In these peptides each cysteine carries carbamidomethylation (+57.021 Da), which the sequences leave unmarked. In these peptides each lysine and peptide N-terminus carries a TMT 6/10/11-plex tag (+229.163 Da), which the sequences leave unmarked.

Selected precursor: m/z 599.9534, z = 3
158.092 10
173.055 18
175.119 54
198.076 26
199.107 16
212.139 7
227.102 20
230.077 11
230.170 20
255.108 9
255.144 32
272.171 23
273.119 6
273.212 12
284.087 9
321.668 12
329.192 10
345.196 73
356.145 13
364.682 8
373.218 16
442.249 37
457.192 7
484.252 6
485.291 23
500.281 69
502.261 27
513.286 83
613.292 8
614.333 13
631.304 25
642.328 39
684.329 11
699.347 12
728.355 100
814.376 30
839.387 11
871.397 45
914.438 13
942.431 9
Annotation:
728.355	y6
513.286	b3
345.196	b1
175.119	y1
871.397	b7
642.328	b4
442.249	b2
255.144	y2-NH3
814.376	b6
502.261	y4
631.304	y5
485.291	a3
272.171	y2
230.170	cleaved tag
227.102	PE internal
173.055	GD internal
199.107	TP internal
373.218	y3
356.145	PEE internal
914.438	a8
614.333	a4
699.347	b5
839.387	y7-NH3
230.077	GDG internal
158.092	y1-NH3
942.431	b8
364.682	y6++
613.292	y5-H2O
457.192	PEET internal
484.252	y4-H2O
Peptide call: DPAEGDGAQPEETPR (firm)
PTMs: only the fixed ones; Formula: C71[13C]4H117N20[15N]O30; Calculated mass: 1796.8380 Da; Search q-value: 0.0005; From protein: Neutral alpha-glucosidase AB (GANAB, Q14697); Residues: 192-206; Taxon: Homo sapiens; Measured neutral mass: 1796.838 Da; Order not fixed by the main ion series: none

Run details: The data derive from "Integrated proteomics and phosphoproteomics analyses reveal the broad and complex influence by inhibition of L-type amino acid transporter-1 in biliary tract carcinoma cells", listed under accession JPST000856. The sample was sourced from Homo sapiens. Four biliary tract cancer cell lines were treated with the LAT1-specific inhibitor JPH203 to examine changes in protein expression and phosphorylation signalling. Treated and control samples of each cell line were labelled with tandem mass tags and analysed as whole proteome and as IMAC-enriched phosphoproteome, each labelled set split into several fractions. Sample details: strain: KKU-055; material: biliary tract cancer cells; extract: whole proteome. Protein cleavage by trypsin. Mass spectrometer: Q Exactive.